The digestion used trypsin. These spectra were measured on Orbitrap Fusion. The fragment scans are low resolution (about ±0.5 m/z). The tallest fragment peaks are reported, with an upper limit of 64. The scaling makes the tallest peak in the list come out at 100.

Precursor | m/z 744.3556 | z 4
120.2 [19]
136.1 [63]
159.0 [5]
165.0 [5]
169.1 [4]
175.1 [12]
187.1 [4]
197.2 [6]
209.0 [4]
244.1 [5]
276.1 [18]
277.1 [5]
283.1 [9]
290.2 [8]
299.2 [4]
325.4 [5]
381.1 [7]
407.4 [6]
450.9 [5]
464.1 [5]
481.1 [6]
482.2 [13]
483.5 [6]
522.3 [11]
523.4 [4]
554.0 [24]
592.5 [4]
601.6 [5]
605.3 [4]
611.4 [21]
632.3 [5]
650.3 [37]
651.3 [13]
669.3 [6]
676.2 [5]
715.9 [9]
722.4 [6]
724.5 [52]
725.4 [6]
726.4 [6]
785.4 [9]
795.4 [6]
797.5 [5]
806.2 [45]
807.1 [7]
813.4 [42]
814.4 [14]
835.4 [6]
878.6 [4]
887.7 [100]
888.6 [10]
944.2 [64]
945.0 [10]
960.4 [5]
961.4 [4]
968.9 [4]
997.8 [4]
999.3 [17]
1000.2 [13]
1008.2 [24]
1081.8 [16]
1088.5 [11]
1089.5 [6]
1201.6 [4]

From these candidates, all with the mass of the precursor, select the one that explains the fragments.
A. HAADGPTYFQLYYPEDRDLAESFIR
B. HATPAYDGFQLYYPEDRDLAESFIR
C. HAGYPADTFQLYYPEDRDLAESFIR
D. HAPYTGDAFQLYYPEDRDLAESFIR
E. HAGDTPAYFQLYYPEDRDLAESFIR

It is E, HAGDTPAYFQLYYPEDRDLAESFIR. Series b and y, matched ions: 26 for A, 25 for B, 25 for C, 24 for D and 28 for E.

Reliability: 99%
Fragment ions: 120.2: Imm-F, 136.1: Imm-Y, 175.1: y1, 209.0: b2, 290.2: b6 2+, 381.1: b4, 407.4: b8 2+, 464.1: b5-H2O, 482.2: b5, 522.3: y4, 523.4: y4 M+1, 554.0: y9 2+, 611.4: y10 2+, 632.3: b7-H2O, 650.3: b7, 722.4: y6, 724.5: y12 2+, 785.4: a8, 795.4: b8-H2O, 806.2: y13 2+, 813.4: b8, 814.4: b8 M+1, 835.4: y7, 878.6: y14-H2O 2+, 887.7: y14 2+, 944.2: y15 2+, 960.4: b9, 1008.2: y16 2+, 1081.8: y17 2+, 1088.5: b10, 1201.6: b11